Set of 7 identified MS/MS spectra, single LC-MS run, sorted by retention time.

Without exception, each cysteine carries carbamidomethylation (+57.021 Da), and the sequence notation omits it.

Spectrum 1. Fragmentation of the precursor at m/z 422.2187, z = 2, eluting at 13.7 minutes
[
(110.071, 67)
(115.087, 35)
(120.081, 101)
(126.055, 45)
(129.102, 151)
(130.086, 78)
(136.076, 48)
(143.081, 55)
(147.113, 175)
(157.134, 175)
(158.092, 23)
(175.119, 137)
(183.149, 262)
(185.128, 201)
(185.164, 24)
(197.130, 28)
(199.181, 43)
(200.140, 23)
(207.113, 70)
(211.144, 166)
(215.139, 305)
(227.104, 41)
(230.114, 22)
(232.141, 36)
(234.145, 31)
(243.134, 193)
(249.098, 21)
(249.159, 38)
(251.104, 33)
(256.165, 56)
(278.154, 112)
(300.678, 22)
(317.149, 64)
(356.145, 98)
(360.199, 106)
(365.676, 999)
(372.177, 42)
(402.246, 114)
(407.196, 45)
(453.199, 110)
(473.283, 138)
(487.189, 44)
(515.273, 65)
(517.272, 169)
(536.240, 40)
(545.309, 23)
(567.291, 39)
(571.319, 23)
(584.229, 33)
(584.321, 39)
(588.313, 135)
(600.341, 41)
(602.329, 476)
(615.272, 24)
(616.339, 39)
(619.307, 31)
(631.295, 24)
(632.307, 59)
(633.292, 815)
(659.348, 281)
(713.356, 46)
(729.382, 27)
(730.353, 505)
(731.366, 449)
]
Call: IPPEEMK, confident, 99%
PTMs: none; Precursor error: +2.4 ppm; Species: Mus musculus; Order taken from the database: none
Annotation: {"y6++": 365.68, "y5": 633.29, "a2": 183.15, "y1": 147.11, "b2": 211.14, "y1-H2O": 129.10, "y2": 278.15, "internal PPEE": 453.20, "internal PEE": 356.15, "y1-NH3": 130.09, "y5++": 317.15, "y3": 407.20, "internal PEEM": 487.19, "internal PE": 227.10, "y4": 536.24}

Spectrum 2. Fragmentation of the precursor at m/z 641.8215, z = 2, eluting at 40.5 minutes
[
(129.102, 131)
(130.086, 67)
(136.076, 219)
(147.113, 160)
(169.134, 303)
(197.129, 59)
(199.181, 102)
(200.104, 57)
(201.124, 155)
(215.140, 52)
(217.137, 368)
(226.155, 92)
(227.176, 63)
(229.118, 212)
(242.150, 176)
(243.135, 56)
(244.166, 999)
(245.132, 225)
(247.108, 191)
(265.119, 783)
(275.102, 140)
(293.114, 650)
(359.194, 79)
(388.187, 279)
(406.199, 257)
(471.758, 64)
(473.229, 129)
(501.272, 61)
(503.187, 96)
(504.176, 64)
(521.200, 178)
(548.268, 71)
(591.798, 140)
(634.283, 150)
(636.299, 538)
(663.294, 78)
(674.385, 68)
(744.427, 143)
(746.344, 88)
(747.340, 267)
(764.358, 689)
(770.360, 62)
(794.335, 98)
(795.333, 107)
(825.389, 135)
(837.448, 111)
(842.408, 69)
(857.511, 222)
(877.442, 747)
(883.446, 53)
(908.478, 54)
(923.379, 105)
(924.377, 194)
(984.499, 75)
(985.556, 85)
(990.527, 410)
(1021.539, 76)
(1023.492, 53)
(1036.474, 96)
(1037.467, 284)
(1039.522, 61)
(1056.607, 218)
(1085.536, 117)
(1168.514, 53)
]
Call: EYLLQYNDPK, confident, 99%
PTMs: none; Precursor error: +3.4 ppm; Species: Mus musculus; Order taken from the database: E1-Y2, Y6-N7
Annotation: {"y2": 244.17, "a2": 265.12, "y7": 877.44, "y6": 764.36, "b2": 293.11, "y5": 636.30, "y8": 990.53, "b3-H2O": 388.19, "b3": 406.20, "Imm-Y": 136.08, "internal QYND": 521.20, "internal LQ": 242.15, "y1": 147.11, "b2-H2O": 275.10, "y1-H2O": 129.10, "internal LL-CO": 199.18, "y2-H2O": 226.16, "y6-H2O": 746.34, "y3": 359.19, "y1-NH3": 130.09, "internal LL": 227.18, "b4-H2O": 501.27}
Probable co-eluting peptide: LMIEMDGTENK (2+, m/z 640.80): b2 245.13, y5 548.27, y6 663.29, y7 794.34, y8 923.38

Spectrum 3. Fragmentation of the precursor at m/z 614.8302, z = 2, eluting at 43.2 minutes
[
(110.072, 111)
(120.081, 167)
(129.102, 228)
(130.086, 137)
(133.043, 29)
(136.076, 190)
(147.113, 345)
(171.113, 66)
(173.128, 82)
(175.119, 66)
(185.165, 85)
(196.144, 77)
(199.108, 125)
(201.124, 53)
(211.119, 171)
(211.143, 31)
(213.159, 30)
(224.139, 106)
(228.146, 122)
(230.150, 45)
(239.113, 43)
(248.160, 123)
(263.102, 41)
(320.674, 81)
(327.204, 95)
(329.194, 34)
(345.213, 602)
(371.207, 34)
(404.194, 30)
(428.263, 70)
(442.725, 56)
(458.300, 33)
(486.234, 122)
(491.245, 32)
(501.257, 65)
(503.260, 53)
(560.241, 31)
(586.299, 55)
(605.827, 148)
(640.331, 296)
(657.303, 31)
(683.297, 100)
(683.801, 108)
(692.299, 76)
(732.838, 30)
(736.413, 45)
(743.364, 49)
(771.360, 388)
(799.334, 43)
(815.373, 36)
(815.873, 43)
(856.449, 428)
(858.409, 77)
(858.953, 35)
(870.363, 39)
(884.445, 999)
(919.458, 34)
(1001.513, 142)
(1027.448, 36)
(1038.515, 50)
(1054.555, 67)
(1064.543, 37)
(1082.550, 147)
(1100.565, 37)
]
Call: ARPWEMLPTK, confident, 99%
PTMs: none; Precursor error: +2.0 ppm; Species: Mus musculus; Order taken from the database: A1-R2, P3-E5
Annotation: {"b7": 884.45, "y3": 345.21, "a7": 856.45, "b6": 771.36, "y1": 147.11, "b5": 640.33, "y1-H2O": 129.10, "b2-NH3": 211.12, "precursor-H2O++": 605.83, "b9": 1082.55, "y8": 1001.51, "y1-NH3": 130.09, "internal PT": 199.11, "y2": 248.16, "b2": 228.15, "y3-H2O": 327.20, "a9": 1054.56, "internal PT-CO": 171.11, "y8++": 501.26, "b7++": 442.73, "a6": 743.36, "y2-H2O": 230.15, "b9-H2O": 1064.54, "y4": 458.30, "b8++": 491.25, "internal LP": 211.14, "internal PWEML": 657.30}

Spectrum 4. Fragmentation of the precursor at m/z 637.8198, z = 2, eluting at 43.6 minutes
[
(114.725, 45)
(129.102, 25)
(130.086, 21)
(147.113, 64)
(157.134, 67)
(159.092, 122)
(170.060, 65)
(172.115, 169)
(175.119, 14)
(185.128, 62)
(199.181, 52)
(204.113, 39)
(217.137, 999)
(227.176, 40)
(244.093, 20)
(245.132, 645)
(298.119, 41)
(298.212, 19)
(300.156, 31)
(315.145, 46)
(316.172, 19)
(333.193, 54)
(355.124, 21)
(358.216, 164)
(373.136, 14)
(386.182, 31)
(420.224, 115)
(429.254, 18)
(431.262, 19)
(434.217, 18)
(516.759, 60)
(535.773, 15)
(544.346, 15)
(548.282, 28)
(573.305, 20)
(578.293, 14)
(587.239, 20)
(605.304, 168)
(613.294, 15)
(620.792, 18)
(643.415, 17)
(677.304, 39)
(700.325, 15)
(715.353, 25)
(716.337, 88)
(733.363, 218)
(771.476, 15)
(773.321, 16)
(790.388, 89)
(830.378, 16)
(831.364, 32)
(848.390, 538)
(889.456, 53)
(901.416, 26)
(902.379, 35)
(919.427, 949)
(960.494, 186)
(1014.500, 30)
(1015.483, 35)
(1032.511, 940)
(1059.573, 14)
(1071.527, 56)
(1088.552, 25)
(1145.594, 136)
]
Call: WQAVLQDCVR, probable, 90%
PTMs: only the fixed ones; Precursor error: +1.0 ppm; Species: Mus musculus; Order taken from the database: Q6-D7, C8-V9
Annotation: {"y8": 960.49, "Imm-W": 159.09, "y6": 790.39, "y9-NH3": 1071.53, "y7": 889.46, "b2": 315.15, "b2-NH3": 298.12, "y5": 677.30, "b3": 386.18, "y9": 1088.55, "y3": 434.22, "y9-H2O++": 535.77, "y1": 175.12}

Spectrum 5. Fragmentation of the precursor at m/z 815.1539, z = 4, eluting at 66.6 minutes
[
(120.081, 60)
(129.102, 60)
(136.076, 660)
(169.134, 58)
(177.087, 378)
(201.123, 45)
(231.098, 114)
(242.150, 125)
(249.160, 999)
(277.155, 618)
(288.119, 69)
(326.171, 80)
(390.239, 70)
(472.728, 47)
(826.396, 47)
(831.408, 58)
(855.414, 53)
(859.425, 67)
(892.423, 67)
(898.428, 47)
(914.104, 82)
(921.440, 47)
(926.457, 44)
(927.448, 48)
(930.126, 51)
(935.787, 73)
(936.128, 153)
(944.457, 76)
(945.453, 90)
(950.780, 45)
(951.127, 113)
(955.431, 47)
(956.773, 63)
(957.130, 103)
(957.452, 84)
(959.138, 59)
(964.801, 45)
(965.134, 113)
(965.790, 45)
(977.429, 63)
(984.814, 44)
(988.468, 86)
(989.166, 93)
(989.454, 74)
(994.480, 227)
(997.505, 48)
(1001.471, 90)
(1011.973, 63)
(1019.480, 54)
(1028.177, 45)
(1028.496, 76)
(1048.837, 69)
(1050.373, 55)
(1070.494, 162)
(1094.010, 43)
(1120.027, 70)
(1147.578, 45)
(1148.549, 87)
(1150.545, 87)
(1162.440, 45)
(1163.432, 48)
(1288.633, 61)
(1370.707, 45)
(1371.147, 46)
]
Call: LYLQMWEHYAAGNKPDHMIKPVEVTESA, probable, 90%
PTMs: none; Precursor error: +5.5 ppm; Species: Mus musculus; Order taken from the database: M5-Y9, A10-K20, P21-T25, S27-A28
Annotation: {"a2": 249.16, "Imm-Y": 136.08, "b2": 277.16, "y2": 177.09, "y26+++": 994.48, "internal LQ": 242.15, "internal TE": 231.10, "y24+++": 914.10, "internal PVE": 326.17, "b3": 390.24, "y27+++": 1048.84, "y3-H2O": 288.12, "y8": 831.41, "y19++": 997.51, "internal VT": 201.12, "b25+++": 984.81}

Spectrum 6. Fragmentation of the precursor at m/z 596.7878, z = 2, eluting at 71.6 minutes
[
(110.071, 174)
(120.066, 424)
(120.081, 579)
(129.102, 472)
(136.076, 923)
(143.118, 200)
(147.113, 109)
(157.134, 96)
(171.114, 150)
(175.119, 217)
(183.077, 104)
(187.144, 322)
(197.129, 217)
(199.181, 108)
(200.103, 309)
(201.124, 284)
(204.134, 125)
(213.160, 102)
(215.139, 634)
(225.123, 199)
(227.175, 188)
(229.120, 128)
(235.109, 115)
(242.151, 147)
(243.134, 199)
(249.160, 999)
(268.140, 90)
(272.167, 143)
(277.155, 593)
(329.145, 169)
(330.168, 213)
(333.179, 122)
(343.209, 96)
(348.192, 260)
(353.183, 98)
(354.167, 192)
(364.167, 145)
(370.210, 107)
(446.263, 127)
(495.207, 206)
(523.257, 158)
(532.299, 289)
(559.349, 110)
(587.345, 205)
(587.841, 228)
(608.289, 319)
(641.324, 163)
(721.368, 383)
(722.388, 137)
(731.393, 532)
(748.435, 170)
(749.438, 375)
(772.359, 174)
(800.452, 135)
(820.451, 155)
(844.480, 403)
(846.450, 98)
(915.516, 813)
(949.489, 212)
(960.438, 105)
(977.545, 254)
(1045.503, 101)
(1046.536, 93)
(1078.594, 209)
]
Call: AQELQAMMGLT, probable, 90%
PTMs: none; Precursor error: -1.5 ppm; Species: Mus musculus; Order taken from the database: A1-Q2, L4-A6, M8-G9
Annotation: {"y2-H2O": 215.14, "y1": 120.07, "b2": 200.10, "b7": 772.36, "b3": 329.15, "b6": 641.32, "b9": 960.44, "b2-NH3": 183.08}

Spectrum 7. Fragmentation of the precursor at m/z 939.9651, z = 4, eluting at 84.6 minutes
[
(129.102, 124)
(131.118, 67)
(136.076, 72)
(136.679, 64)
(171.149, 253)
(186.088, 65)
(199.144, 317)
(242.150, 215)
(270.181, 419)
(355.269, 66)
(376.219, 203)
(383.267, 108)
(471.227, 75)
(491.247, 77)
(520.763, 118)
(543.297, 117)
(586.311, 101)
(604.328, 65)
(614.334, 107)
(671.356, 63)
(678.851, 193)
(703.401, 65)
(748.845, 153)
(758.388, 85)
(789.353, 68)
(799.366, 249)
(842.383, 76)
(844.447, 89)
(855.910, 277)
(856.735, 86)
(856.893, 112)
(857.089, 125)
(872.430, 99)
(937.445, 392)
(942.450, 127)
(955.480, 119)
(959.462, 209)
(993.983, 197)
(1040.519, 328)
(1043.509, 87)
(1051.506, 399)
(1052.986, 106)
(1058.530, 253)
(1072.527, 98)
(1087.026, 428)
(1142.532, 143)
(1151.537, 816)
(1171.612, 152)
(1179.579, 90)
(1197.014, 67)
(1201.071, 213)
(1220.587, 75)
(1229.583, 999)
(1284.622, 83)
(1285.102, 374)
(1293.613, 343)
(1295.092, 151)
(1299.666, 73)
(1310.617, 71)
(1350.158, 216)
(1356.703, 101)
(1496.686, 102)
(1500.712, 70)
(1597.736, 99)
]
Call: VVALCAGSGGSVLQGVEADLYLTGEMSHHDVLDAASK, confident, 99%
PTMs: only the fixed ones; Precursor error: +4.7 ppm; Species: Mus musculus; Order taken from the database: G24-E25, S27-H28, H29-D30, A34-K37
Annotation: {"y23++": 1229.58, "y21++": 1151.54, "y20++": 1087.03, "b3": 270.18, "y19++": 1051.51, "y17++": 937.45, "y24-NH3++": 1285.10, "y24++": 1293.61, "b12-H2O": 1040.52, "b2": 199.14, "y16++": 855.91, "a2": 171.15, "b12": 1058.53, "y15++": 799.37, "y25++": 1350.16, "internal LQ": 242.15, "y22++": 1201.07, "b11": 959.46, "y4": 376.22, "y18++": 993.98, "y14++": 748.85, "b13": 1171.61, "y21-H2O++": 1142.53, "y1-H2O": 129.10, "y9": 955.48, "b5": 543.30, "b4": 383.27, "b6": 614.33, "y14": 1496.69, "b15": 1356.70, "y15": 1597.74, "b10": 872.43, "y11": 1179.58, "b8": 758.39, "y5": 491.25, "y23-H2O++": 1220.59, "b14": 1299.67, "Imm-Y": 136.08, "y12": 1310.62, "a4": 355.27, "y7": 703.40, "internal QG": 186.09, "y6": 604.33, "b7": 671.36}

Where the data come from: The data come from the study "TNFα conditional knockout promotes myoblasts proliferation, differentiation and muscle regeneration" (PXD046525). Sample from Mus musculus. Sample details: material: primary myoblasts; genotype: floxed control (Tnf flox); time: 2 days differentiation; extract: cytoplasmic protein fraction. Protease: trypsin. Which instrument and fragmentation? Orbitrap Exploris 480 and HCD.